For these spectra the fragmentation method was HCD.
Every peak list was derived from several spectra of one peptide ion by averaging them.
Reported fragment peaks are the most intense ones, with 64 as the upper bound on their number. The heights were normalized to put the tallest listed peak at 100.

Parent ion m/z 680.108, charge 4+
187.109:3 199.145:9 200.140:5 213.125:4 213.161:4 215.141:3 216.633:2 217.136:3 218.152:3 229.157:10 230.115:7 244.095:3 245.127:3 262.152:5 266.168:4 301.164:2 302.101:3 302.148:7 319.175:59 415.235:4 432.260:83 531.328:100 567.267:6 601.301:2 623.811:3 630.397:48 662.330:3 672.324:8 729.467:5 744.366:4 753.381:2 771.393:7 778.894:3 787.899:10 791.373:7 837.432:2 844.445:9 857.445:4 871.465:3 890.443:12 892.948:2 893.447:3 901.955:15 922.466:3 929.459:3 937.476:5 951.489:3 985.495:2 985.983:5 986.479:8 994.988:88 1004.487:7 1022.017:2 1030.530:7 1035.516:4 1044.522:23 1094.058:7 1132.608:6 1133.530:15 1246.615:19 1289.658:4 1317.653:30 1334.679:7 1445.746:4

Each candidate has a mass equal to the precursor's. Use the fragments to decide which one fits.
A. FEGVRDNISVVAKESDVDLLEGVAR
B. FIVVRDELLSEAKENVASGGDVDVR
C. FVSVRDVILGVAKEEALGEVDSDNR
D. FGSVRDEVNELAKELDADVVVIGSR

D - FGSVRDEVNELAKELDADVVVIGSR.

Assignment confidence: 0.99
Ions assigned:
531.328: y5
994.988: b18²⁺
432.260: y4
319.175: y3
630.397: y6
1317.653: b12
1044.522: b19²⁺
1246.615: b11
1133.530: b10
901.955: b16²⁺
890.443: b8
787.899: b14²⁺
844.445: b15²⁺
199.145: VV internal
986.479: b9-H2O
791.373: b7
302.148: y3-NH3
1004.487: b9
1094.058: b20²⁺
567.267: b10²⁺
937.476: b17²⁺
729.467: y7
262.152: y2
985.983: b18-H2O²⁺
200.140: AK internal
415.235: y4-NH3
1035.516: b19-H2O²⁺
213.161: VI internal
1289.658: a12
1445.746: b13
266.168: y5²⁺
245.127: y2-NH3
662.330: b6
244.095: NE internal
893.447: b16-NH3²⁺
302.101: DAD internal
187.109: SV internal
778.894: b14-H2O²⁺
623.811: b11²⁺
301.164: y3-H2O
216.633: y4²⁺
892.948: b16-H2O²⁺